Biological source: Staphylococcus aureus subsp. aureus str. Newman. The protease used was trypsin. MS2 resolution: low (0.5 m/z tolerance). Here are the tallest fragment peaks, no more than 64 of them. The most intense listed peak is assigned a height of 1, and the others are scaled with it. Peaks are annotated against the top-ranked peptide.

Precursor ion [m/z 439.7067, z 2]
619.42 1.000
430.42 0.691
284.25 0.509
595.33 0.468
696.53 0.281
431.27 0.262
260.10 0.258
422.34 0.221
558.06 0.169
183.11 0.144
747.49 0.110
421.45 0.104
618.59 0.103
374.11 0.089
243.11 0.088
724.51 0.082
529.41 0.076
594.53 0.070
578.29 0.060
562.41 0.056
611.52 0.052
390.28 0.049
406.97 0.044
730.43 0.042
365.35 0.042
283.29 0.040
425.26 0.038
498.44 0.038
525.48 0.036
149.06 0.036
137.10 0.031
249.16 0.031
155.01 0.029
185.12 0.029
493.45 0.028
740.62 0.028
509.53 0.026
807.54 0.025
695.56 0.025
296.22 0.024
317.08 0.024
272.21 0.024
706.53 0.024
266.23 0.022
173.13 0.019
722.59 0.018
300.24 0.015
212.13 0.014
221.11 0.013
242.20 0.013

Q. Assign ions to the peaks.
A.
y1	185.12
y2	284.25
y4	562.41
y5	619.42
y6	747.49
b2	260.10
b3	317.08
b5	595.33
y2-H2O	266.23
y6-NH3	730.43
b2-H2O	242.20
b2-NH3	243.11
b3-NH3	300.24
b5-NH3	578.29
precursor-H2O²⁺	430.42

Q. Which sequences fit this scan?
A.
1. MQGYDVR(+10.01) - 99%

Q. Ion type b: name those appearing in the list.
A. b2, b3 and b5.